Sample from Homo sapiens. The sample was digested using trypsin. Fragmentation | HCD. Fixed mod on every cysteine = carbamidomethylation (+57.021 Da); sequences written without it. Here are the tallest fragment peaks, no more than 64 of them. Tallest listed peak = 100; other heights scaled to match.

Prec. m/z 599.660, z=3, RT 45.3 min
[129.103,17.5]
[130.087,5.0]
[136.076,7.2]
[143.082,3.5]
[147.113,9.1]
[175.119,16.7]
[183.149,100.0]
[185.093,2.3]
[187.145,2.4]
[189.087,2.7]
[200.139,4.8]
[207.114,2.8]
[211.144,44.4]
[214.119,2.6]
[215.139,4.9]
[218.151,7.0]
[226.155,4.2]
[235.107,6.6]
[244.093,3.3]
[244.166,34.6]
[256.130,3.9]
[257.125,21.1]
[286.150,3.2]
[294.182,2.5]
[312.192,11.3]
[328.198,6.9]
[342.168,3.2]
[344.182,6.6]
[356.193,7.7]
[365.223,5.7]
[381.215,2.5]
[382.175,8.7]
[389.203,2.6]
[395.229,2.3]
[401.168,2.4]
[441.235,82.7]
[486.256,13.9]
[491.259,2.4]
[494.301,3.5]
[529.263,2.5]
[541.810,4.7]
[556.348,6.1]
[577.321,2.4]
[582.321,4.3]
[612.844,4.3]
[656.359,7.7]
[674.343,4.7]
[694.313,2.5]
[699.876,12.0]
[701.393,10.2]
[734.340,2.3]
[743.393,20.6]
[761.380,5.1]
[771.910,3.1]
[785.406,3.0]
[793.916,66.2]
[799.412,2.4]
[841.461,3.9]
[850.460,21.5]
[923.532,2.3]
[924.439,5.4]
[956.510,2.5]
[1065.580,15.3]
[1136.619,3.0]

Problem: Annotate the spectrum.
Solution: a2 (183.149); y15²⁺ (793.916); b2 (211.144); y16²⁺ (850.460); y14²⁺ (743.393); y1 (175.119); y9-NH3 (1065.580); b5 (486.256); y13²⁺ (699.876); b3 (312.192); y6 (701.393); y12²⁺ (656.359); internal LT (215.139); y9²⁺ (541.810); y11²⁺ (612.844); y16-H2O²⁺ (841.461); internal AA (143.082); y2-NH3 (286.150); y15-NH3²⁺ (785.406); y10-NH3 (1136.619); internal TS (189.087); internal LTSS (389.203); b3-H2O (294.182); b4-H2O (381.215); internal LT-CO (187.145); y4 (491.259); y10²⁺ (577.321)

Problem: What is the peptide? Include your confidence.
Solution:
  PLTSSSAAPQRPISTQR (confident, 99%)